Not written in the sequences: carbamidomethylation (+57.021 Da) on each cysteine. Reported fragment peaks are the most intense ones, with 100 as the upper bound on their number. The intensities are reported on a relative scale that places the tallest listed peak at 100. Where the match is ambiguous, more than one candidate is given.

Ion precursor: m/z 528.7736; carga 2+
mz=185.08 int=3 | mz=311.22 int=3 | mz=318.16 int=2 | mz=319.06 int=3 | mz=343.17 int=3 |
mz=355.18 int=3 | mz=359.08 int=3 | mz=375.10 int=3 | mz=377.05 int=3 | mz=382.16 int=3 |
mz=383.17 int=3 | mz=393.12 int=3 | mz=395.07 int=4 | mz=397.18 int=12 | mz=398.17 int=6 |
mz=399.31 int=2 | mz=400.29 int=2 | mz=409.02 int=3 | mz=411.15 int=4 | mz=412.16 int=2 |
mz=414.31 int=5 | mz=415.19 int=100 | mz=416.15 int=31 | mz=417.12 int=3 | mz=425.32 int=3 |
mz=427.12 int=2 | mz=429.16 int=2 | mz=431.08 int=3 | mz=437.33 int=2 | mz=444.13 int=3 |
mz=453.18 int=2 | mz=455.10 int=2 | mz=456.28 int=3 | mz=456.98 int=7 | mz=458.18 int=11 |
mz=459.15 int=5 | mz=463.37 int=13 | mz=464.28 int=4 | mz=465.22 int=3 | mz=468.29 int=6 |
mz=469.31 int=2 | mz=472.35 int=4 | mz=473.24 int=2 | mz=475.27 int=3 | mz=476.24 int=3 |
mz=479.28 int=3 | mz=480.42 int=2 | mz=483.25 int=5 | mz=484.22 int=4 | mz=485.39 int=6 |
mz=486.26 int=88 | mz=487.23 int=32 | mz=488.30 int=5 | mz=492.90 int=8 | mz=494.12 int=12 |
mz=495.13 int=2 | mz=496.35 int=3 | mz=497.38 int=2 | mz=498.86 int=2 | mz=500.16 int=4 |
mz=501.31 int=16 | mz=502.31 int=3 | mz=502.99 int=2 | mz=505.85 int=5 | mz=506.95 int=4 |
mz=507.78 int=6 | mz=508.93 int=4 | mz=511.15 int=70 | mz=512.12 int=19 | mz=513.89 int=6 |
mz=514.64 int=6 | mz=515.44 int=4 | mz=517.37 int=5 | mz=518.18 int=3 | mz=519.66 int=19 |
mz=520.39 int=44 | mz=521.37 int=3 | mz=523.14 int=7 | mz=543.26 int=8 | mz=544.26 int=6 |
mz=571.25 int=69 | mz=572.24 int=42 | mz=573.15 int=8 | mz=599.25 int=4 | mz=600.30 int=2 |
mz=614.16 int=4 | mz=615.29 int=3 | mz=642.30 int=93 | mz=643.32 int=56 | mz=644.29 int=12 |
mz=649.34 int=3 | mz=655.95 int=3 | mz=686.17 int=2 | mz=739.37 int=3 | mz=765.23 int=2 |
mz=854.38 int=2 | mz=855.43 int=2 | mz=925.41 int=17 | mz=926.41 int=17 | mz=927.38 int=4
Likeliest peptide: FYFIAPDAL (almost certain, 99%)
Elemental formula: C54H73N9O13 | Calculated mass: 1055.5328 Da | Mass error: -0.1 ppm | Share of listed intensity explained: 45% | Bonds covered: 6 of 8 | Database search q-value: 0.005 | Protein match: Aspartate carbamoyltransferase catalytic subunit (pyrB, P0A788) | Protein's organism: Escherichia coli | Observed mass: 1055.533 Da
Assigned peaks: y4 = 415.19; b5 = 642.30; y5 = 486.26; b4 = 571.25; y5 isotope = 487.23; y4 isotope = 416.15; precursor-H2O++ = 519.66; b8 = 925.41; y4-H2O = 397.18; b3 = 458.18; b6 = 739.37; y2-H2O = 185.08; b7 = 854.38; y3 = 318.16

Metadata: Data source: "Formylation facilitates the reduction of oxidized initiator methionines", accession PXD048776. The sample originates from Escherichia coli. The sample: method: C18 nanoLC, Orbitrap Fusion Lumos, positive mode, DDA CID. The proteins underwent trypsin digestion. Fragmentation | CID. Fragment tolerance: 0.5 m/z.